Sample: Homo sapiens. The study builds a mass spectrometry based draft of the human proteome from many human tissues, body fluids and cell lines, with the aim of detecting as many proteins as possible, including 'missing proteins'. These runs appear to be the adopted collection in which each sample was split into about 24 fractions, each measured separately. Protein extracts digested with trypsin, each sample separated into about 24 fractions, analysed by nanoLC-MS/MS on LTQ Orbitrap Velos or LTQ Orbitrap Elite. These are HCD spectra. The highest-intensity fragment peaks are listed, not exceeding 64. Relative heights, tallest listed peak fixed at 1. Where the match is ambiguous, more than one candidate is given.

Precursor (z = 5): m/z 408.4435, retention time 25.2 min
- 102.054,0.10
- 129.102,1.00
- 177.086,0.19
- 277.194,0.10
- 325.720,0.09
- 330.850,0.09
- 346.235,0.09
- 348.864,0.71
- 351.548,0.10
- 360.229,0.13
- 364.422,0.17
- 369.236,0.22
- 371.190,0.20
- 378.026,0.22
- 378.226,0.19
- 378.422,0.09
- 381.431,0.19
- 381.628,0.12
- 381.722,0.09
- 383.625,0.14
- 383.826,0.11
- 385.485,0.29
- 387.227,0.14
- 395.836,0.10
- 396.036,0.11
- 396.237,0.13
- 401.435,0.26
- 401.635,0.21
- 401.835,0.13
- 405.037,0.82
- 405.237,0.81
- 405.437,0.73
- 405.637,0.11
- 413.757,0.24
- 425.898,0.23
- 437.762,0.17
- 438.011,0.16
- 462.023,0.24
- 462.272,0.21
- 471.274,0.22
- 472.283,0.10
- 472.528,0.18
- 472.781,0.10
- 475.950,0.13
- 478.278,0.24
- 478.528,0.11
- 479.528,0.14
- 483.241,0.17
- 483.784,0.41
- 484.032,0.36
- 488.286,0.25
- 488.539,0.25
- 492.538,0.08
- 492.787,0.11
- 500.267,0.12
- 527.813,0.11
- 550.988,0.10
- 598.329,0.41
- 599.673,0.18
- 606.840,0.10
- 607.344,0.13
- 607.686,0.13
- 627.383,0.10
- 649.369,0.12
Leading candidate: KLEEIKKDLDAKKKPPSA
Estimated confidence: confident
PTMs: none
Formula: C91H160N24O28
Monoisotopic mass: 2037.1834 Da
Bonds covered: 10 of 17
Source protein: Short transmembrane mitochondrial protein 1 (STMP1, E0CX11)
Protein's organism: Homo sapiens
Order not fixed by the main ion series: K1-L2, K7-D8, A11-K12, S17-A18
Marked peaks: Imm-E = 102.05; y2 = 177.09; y7-18^2 = 369.24; y4 = 371.19; precursor-17^5 = 405.04; precursor-17^5+i = 405.24; precursor-17^5+2i = 405.44; precursor-17^5+3i = 405.64; y8^2 = 413.76; y9-18^2 = 462.27; y9^2 = 471.27; y13^3 = 475.95; b4-17 = 483.24; b8-18^2 = 483.78; b8^2 = 492.79; b4 = 500.27; y10^2 = 527.81; b10-17^2 = 598.33; y16^3 = 599.67; b10^2 = 606.84; b10^2+i = 607.34; y6 = 627.38; y12^2 = 649.37